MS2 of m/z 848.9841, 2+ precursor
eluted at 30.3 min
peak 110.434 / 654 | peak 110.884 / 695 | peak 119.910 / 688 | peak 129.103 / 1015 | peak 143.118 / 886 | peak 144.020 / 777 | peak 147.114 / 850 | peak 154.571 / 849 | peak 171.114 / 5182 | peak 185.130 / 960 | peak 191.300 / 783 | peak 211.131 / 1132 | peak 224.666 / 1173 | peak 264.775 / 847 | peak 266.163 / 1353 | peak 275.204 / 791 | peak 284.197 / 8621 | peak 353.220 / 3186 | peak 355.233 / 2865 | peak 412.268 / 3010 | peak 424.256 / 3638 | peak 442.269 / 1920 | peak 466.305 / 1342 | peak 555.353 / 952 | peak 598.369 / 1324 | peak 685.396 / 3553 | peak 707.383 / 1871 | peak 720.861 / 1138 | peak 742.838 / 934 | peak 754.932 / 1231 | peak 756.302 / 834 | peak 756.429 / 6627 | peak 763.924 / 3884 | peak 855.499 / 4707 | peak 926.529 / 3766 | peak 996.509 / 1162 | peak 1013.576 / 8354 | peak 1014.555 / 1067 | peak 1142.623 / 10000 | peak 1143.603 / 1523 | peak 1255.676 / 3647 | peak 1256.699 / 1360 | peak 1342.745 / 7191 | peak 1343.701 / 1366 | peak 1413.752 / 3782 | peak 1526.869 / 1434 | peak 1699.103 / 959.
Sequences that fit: {"AVLASLESAVASSVHKK": "99%"}
Mods: none
Elemental formula: C74H129N21O24
Calculated mass: 1695.9519 Da
Intensity explained: 81%
Backbone bonds with an ion: 14 of 16
Neutral mass: 1695.954 Da
Order not fixed by the main ion series: A1-V2, S13-V14
Peak identities:
peak 110.434 / 654 none | peak 110.884 / 695 none | peak 119.910 / 688 none | peak 129.103 / 1015 y1-H2O | peak 143.118 / 886 a2 | peak 144.020 / 777 none | peak 147.114 / 850 y1 | peak 154.571 / 849 none | peak 171.114 / 5182 b2 | peak 185.130 / 960 LA internal | peak 191.300 / 783 none | peak 211.131 / 1132 none | peak 224.666 / 1173 none | peak 264.775 / 847 none | peak 266.163 / 1353 HK internal | peak 275.204 / 791 y2 | peak 284.197 / 8621 b3 | peak 353.220 / 3186 none | peak 355.233 / 2865 b4 | peak 412.268 / 3010 y3 | peak 424.256 / 3638 b5-H2O | peak 442.269 / 1920 b5 | peak 466.305 / 1342 none | peak 555.353 / 952 b6 | peak 598.369 / 1324 y5 | peak 685.396 / 3553 y6 | peak 707.383 / 1871 y14 2+ | peak 720.861 / 1138 none | peak 742.838 / 934 none | peak 754.932 / 1231 y15-H2O 2+ | peak 756.302 / 834 none | peak 756.429 / 6627 y7 | peak 763.924 / 3884 y15 2+ | peak 855.499 / 4707 y8 | peak 926.529 / 3766 y9 | peak 996.509 / 1162 none | peak 1013.576 / 8354 y10 | peak 1014.555 / 1067 none | peak 1142.623 / 10000 y11 | peak 1143.603 / 1523 none | peak 1255.676 / 3647 y12 | peak 1256.699 / 1360 none | peak 1342.745 / 7191 y13 | peak 1343.701 / 1366 none | peak 1413.752 / 3782 y14 | peak 1526.869 / 1434 y15 | peak 1699.103 / 959 none.

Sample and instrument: The digesting enzyme was trypsin. Tandem mass spectra were obtained on Q Exactive by means of HCD fragmentation.